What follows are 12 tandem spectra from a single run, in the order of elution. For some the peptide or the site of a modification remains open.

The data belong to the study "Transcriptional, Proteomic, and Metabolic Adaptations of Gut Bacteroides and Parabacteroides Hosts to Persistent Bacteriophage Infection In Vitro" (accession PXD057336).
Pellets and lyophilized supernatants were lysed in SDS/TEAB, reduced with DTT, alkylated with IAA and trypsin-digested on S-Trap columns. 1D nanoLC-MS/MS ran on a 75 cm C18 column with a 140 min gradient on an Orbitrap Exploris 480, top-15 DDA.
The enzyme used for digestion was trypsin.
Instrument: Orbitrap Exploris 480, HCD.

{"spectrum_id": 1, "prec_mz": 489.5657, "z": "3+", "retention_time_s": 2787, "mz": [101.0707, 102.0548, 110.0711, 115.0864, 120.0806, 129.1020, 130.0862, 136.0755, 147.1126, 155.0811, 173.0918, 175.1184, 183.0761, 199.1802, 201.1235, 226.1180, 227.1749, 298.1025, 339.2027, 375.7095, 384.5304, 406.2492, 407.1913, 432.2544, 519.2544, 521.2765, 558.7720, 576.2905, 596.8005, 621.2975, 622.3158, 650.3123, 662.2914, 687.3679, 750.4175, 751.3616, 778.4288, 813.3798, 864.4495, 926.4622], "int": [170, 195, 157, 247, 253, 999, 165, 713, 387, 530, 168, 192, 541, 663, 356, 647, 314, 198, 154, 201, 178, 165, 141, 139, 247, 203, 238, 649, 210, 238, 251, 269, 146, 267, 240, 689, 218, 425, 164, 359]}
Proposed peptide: EADPQLYEDMKK, confident, 99%
Mods: none; Backbone bonds with an ion: 7 of 11; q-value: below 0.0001
Annotation: 101.0707 -> imm. Q, 102.0548 -> a1, 129.1020 -> y1-H2O, 130.0862 -> y1-NH3, 136.0755 -> imm. Y, 147.1126 -> y1, 173.0918 -> a2, 183.0761 -> b2-H2O, 298.1025 -> b3-H2O, 339.2027 -> internal PQL, 384.5304 -> y9^3, 406.2492 -> y3, 407.1913 -> y6^2, 519.2544 -> y8-NH3^2, 521.2765 -> y4, 576.2905 -> y9^2, 650.3123 -> y5, 813.3798 -> y6, 926.4622 -> y7

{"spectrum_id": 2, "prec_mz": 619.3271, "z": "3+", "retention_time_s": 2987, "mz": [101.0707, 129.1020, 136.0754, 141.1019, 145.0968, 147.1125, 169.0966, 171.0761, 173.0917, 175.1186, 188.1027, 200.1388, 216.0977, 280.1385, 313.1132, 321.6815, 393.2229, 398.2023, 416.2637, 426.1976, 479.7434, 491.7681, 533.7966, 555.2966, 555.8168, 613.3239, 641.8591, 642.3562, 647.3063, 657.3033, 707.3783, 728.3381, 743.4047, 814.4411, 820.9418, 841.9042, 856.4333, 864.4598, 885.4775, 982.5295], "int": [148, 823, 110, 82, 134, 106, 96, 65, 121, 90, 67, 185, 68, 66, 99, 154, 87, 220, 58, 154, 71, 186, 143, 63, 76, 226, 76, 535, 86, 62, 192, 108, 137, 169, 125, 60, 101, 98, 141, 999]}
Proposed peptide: QSGGIMTAKPAATPEIQR, confident, 99%
Mods: none; Backbone bonds with an ion: 12 of 17; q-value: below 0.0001
Annotation: 101.0707 -> a1, 141.1019 -> internal PA-CO, 145.0968 -> internal TA-CO, 169.0966 -> internal PA, 173.0917 -> internal TA, 175.1186 -> y1, 188.1027 -> a2, 200.1388 -> internal AK, 216.0977 -> b2, 313.1132 -> b4-NH3, 321.6815 -> y5^2, 416.2637 -> y3, 426.1976 -> b5-NH3, 491.7681 -> y9^2, 555.8168 -> y10^2, 613.3239 -> parent-H2O^3, 641.8591 -> y12^2, 642.3562 -> y5, 657.3033 -> b7-H2O, 707.3783 -> y13^2, 728.3381 -> b8-H2O, 743.4047 -> y6, 814.4411 -> y7, 820.9418 -> y16^2, 856.4333 -> b9-H2O, 864.4598 -> y17^2, 885.4775 -> y8, 982.5295 -> y9

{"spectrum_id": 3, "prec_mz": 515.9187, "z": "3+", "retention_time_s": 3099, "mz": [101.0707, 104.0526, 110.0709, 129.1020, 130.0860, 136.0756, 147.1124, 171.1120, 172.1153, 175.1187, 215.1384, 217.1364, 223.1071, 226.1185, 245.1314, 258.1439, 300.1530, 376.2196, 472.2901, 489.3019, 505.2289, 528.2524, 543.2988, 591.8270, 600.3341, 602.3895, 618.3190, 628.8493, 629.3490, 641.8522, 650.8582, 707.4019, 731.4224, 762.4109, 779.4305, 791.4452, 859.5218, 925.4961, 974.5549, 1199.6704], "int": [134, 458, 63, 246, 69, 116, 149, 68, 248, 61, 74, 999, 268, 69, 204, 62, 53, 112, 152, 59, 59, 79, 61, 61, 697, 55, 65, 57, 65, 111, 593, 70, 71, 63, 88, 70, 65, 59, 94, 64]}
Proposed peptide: HIGGYPGNYDPSIR, possible, 60%
Annotation: 110.0709 -> imm. H, 136.0756 -> imm. Y, 175.1187 -> y1, 472.2901 -> y4, 528.2524 -> b5
Likely co-fragmented peptide: MITPQDKELLTQK/3 at m/z 515.62, with 147.1124 -> y1, 245.1314 -> b2, 376.2196 -> y3, 489.3019 -> y4, 602.3895 -> y5, 859.5218 -> y7, 974.5549 -> y8, 1199.6704 -> y10

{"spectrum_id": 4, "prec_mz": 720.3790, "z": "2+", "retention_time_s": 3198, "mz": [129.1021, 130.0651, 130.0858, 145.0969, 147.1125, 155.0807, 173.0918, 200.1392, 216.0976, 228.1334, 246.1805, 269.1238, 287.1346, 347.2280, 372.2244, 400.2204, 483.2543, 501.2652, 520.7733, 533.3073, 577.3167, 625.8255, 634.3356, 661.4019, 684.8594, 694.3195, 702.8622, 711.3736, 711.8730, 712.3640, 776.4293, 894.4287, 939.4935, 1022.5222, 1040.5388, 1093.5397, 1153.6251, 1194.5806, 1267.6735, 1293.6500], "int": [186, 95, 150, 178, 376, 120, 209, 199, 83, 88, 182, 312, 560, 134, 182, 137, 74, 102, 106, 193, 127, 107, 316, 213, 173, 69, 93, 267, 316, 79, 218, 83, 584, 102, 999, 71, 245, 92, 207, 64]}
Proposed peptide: ATNLTYDKWTVK, confident, 99%
Mods: none; Backbone bonds with an ion: 11 of 11; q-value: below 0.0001
Annotation: 129.1021 -> y1-H2O, 130.0858 -> y1-NH3, 145.0969 -> a2, 147.1125 -> y1, 155.0807 -> b2-H2O, 173.0918 -> b2, 200.1392 -> internal NL-CO, 216.0976 -> internal TN, 228.1334 -> internal NL, 246.1805 -> y2, 269.1238 -> b3-H2O, 287.1346 -> b3, 347.2280 -> y3, 372.2244 -> a4, 400.2204 -> b4, 483.2543 -> b5-H2O, 501.2652 -> b5, 520.7733 -> y8^2, 533.3073 -> y4, 577.3167 -> y9^2, 625.8255 -> y10-NH3^2, 634.3356 -> y10^2, 661.4019 -> y5, 684.8594 -> y11^2, 711.3736 -> parent-H2O^2, 711.8730 -> parent-NH3^2, 776.4293 -> y6, 939.4935 -> y7, 1022.5222 -> y8-H2O, 1040.5388 -> y8, 1093.5397 -> b9, 1153.6251 -> y9, 1194.5806 -> b10, 1267.6735 -> y10, 1293.6500 -> b11

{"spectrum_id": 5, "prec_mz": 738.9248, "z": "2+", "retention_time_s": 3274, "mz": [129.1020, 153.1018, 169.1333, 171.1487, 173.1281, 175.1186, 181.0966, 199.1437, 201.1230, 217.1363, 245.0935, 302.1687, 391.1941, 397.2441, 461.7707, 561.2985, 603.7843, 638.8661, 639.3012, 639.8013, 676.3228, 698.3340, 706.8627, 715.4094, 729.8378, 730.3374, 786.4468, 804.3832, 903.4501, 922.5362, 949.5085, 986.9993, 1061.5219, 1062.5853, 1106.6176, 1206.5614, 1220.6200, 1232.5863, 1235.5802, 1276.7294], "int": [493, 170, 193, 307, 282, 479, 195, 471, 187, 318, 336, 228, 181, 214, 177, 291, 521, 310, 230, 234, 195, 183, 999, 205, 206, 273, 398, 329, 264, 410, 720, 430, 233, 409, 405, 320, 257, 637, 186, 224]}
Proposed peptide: TVTLLYASKEPVR, confident, 99%
Mods: none; Backbone bonds with an ion: 8 of 12; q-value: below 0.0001
Annotation: 173.1281 -> a2, 175.1186 -> y1, 201.1230 -> b2, 302.1687 -> b3, 397.2441 -> b4-H2O, 638.8661 -> y11^2, 715.4094 -> y6, 786.4468 -> y7, 949.5085 -> y8, 1062.5853 -> y9, 1106.6176 -> b10, 1276.7294 -> y11

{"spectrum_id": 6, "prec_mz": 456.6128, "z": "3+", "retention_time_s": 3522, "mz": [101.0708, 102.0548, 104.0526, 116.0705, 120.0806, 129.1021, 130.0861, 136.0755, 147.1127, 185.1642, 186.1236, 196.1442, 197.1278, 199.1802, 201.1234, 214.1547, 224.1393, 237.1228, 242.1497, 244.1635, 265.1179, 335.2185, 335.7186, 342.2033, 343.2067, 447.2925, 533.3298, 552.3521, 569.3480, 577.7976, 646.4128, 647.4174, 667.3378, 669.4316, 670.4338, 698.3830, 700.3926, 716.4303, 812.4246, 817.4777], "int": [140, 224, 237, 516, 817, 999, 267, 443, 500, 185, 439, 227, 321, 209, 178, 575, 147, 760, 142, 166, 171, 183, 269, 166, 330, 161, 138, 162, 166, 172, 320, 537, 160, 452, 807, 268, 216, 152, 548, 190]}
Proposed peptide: KNLPVATDGIVLK, possible, 60%
Annotation: 129.1021 -> y1-H2O, 130.0861 -> y1-NH3, 147.1127 -> y1, 552.3521 -> b5

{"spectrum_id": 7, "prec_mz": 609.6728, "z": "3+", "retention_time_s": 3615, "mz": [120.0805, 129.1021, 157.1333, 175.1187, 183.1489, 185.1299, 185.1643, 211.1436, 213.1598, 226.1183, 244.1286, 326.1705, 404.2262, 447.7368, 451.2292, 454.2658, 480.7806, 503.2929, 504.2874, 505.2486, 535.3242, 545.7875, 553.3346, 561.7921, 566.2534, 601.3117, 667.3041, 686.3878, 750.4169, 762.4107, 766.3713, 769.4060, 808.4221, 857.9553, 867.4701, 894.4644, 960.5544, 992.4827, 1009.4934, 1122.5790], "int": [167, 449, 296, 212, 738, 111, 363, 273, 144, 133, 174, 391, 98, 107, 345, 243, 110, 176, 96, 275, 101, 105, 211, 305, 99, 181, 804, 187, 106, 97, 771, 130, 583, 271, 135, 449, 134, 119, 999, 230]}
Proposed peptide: VERPGEAKPLDFTIVR, possible, 60%
Annotation: 120.0805 -> imm. F, 175.1187 -> y1, 480.7806 -> y8^2, 750.4169 -> y6, 867.4701 -> b8, 960.5544 -> y8

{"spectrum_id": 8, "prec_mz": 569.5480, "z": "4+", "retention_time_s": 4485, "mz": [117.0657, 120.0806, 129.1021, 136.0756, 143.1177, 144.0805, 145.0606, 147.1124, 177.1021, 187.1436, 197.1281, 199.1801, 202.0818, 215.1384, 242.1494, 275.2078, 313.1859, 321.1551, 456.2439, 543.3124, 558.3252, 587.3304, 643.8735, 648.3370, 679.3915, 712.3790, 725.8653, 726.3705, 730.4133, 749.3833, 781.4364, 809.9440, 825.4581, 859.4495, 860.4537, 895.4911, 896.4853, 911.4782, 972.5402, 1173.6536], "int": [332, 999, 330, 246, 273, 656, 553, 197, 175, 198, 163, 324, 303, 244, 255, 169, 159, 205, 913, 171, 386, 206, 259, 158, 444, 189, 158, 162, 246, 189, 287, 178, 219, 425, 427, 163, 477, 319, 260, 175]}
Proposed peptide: AGIAVGADGLFIETHEHPEIAK, possible, 60%
Annotation: 120.0806 -> imm. F, 129.1021 -> y1-H2O, 147.1124 -> y1, 242.1494 -> b3, 313.1859 -> b4, 725.8653 -> y12^2, 726.3705 -> y12^2+i
Likely co-fragmented peptide: SGGFALSLIEATPADKK/3 at m/z 568.97, with 145.0606 -> b2, 202.0818 -> b3, 275.2078 -> y2, 558.3252 -> y5, 859.4495 -> y8, 972.5402 -> y9

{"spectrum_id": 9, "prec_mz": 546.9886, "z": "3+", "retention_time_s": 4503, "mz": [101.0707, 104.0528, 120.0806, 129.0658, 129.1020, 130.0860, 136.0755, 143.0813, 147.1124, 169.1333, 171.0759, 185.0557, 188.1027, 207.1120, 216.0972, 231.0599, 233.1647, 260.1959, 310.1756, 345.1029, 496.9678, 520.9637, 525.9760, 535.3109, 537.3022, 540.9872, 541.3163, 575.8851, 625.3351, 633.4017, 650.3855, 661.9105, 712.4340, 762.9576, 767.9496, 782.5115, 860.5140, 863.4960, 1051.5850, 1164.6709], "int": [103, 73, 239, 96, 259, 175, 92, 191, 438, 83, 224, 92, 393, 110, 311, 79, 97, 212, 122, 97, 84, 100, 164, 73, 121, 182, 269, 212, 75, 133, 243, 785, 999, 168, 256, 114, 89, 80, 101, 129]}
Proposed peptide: NTTGDVLRPALQIIK, confident, 99%
Mods: none; Backbone bonds with an ion: 8 of 14; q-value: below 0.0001
Annotation: 101.0707 -> imm. Q, 129.1020 -> y1-H2O, 130.0860 -> y1-NH3, 147.1124 -> y1, 188.1027 -> a2, 216.0972 -> b2, 260.1959 -> y2, 540.9872 -> parent-H2O^3, 541.3163 -> parent-NH3^3, 575.8851 -> y10^2, 625.3351 -> b12-NH3^2, 633.4017 -> y11^2, 661.9105 -> y12^2, 712.4340 -> y13^2, 762.9576 -> y14^2, 782.5115 -> y7

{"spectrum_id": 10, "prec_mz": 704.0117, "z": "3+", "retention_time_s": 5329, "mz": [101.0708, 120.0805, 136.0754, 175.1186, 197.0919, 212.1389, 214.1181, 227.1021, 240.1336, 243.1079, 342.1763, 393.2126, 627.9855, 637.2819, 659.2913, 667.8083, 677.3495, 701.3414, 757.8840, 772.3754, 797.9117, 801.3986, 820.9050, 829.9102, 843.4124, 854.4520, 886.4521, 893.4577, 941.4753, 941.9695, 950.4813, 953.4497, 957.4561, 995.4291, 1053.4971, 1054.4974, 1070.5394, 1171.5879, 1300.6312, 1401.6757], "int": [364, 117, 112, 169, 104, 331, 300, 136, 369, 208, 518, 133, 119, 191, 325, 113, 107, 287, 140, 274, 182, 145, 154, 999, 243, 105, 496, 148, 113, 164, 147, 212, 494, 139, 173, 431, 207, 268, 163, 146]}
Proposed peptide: VAYTELVPEITQEPDYDK, possible, 60%
Annotation: 101.0708 -> imm. Q, 136.0754 -> imm. Y, 637.2819 -> y5, 659.2913 -> y11-NH3^2, 667.8083 -> y11^2, 677.3495 -> b6, 995.4291 -> y8

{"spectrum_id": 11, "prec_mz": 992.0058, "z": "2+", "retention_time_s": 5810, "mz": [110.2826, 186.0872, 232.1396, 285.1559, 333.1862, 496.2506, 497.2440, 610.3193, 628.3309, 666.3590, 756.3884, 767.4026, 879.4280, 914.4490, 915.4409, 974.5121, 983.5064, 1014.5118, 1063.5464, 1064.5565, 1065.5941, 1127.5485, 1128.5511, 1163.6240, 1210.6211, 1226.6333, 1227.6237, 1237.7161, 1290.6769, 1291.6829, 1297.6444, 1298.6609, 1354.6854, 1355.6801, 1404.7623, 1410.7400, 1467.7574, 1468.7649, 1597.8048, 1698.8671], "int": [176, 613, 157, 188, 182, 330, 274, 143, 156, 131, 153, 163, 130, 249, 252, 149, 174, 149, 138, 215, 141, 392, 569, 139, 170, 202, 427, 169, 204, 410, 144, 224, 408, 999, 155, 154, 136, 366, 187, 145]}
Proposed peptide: GQVTELGAVNVM(ox)TGIYTGR isolated at M+1, probable, 90%
Mods: oxidation on M12; Backbone bonds with an ion: 13 of 18
Annotation: 186.0872 -> b2, 232.1396 -> y2, 285.1559 -> b3, 333.1862 -> y3, 496.2506 -> y4, 497.2440 -> b5-H2O, 610.3193 -> b6-H2O, 628.3309 -> b6, 666.3590 -> y6, 756.3884 -> b8, 767.4026 -> y7, 914.4490 -> y8, 1063.5464 -> y10-CH4SO, 1064.5565 -> y10-CH4SO+i, 1127.5485 -> y10, 1128.5511 -> y10+i, 1226.6333 -> y11, 1290.6769 -> y13-CH4SO, 1291.6829 -> y13-CH4SO+i, 1297.6444 -> y12, 1298.6609 -> b13-H2O, 1354.6854 -> y13, 1355.6801 -> b14-H2O, 1467.7574 -> y14, 1468.7649 -> b15-H2O

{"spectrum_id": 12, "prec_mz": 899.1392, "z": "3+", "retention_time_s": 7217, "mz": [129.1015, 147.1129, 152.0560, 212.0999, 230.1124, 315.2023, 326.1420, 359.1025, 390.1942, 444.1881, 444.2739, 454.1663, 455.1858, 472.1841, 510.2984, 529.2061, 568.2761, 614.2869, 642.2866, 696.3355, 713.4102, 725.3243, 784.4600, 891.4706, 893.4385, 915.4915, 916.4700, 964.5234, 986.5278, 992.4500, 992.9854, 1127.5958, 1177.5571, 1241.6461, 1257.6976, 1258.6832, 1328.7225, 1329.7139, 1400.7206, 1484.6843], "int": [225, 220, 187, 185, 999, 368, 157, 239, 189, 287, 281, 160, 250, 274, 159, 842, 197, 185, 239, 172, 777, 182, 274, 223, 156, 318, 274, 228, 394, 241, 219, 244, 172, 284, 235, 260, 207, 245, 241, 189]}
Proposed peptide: (pyro)-QC(cam)SLGITAGQLAIAAGTIANSGVNPVTK, probable, 90%
Mods: cyclisation to pyroglutamate on the N-terminus and carbamidomethylation on C2; Backbone bonds with an ion: 10 of 27; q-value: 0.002
Annotation: 129.1015 -> y1-H2O, 147.1129 -> y1, 230.1124 -> internal TAG, 359.1025 -> b3, 444.1881 -> a4, 444.2739 -> y4, 472.1841 -> b4, 529.2061 -> b5, 642.2866 -> b6, 725.3243 -> b7-H2O, 915.4915 -> y9, 986.5278 -> y10, 1257.6976 -> y13, 1328.7225 -> y14